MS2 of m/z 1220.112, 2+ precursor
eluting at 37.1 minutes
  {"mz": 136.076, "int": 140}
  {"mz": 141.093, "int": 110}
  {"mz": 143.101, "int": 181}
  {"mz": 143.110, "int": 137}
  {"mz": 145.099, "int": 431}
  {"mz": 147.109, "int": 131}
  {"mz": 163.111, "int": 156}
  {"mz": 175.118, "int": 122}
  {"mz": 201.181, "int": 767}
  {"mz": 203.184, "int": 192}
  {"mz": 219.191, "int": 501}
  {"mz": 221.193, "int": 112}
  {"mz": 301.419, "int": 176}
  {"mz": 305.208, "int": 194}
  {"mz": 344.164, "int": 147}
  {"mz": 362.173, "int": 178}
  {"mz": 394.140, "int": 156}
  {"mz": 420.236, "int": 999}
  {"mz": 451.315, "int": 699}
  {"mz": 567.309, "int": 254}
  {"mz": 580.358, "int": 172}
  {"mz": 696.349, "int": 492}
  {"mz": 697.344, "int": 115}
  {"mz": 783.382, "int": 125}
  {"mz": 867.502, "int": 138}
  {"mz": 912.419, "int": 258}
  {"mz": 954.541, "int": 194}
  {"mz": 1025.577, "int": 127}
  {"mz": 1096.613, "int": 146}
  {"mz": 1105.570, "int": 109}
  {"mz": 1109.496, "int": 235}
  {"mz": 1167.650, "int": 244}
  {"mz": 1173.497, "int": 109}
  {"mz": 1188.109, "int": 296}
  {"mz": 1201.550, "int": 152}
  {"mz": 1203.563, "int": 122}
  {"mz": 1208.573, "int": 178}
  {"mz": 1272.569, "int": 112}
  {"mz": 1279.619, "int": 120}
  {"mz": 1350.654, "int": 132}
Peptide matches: {"[iTRAQ8plex]-DFESEM[Oxidation]NVAAASSSLEK[iTRAQ8plex]": "confident"}
PTMs: an iTRAQ 8-plex tag on the N-terminus, oxidation on M6 and an iTRAQ 8-plex tag on K17
Elemental formula: C89[13C]14H167N25[15N]2O38S
Measured neutral mass: 2438.209 Da
Order not fixed by the main ion series: M6-N7, S13-L15
Labelled peaks:
  {"mz": 136.076, "int": 140} = unassigned
  {"mz": 141.093, "int": 110} = unassigned
  {"mz": 143.101, "int": 181} = unassigned
  {"mz": 143.110, "int": 137} = unassigned
  {"mz": 145.099, "int": 431} = unassigned
  {"mz": 147.109, "int": 131} = unassigned
  {"mz": 163.111, "int": 156} = unassigned
  {"mz": 175.118, "int": 122} = unassigned
  {"mz": 201.181, "int": 767} = unassigned
  {"mz": 203.184, "int": 192} = unassigned
  {"mz": 219.191, "int": 501} = unassigned
  {"mz": 221.193, "int": 112} = unassigned
  {"mz": 301.419, "int": 176} = unassigned
  {"mz": 305.208, "int": 194} = unassigned
  {"mz": 344.164, "int": 147} = unassigned
  {"mz": 362.173, "int": 178} = unassigned
  {"mz": 394.140, "int": 156} = unassigned
  {"mz": 420.236, "int": 999} = b_1
  {"mz": 451.315, "int": 699} = y_1
  {"mz": 567.309, "int": 254} = b_2
  {"mz": 580.358, "int": 172} = y_2
  {"mz": 696.349, "int": 492} = b_3
  {"mz": 697.344, "int": 115} = unassigned
  {"mz": 783.382, "int": 125} = b_4
  {"mz": 867.502, "int": 138} = y_5
  {"mz": 912.419, "int": 258} = b_5
  {"mz": 954.541, "int": 194} = y_6
  {"mz": 1025.577, "int": 127} = y_7
  {"mz": 1096.613, "int": 146} = y_8
  {"mz": 1105.570, "int": 109} = unassigned
  {"mz": 1109.496, "int": 235} = b_7-CH4SO
  {"mz": 1167.650, "int": 244} = y_9
  {"mz": 1173.497, "int": 109} = b_7
  {"mz": 1188.109, "int": 296} = parent-CH4SO^2+
  {"mz": 1201.550, "int": 152} = unassigned
  {"mz": 1203.563, "int": 122} = unassigned
  {"mz": 1208.573, "int": 178} = b_8-CH4SO
  {"mz": 1272.569, "int": 112} = b_8
  {"mz": 1279.619, "int": 120} = unassigned
  {"mz": 1350.654, "int": 132} = unassigned

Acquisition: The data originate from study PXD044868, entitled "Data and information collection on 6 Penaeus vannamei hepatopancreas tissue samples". Species sampled: Penaeus vannamei. The sample: material: hepatopancreas; treatment: white spot syndrome virus infection; time: 12 h post infection. The proteins had been digested by trypsin. Note that the instrument was Q Exactive HF.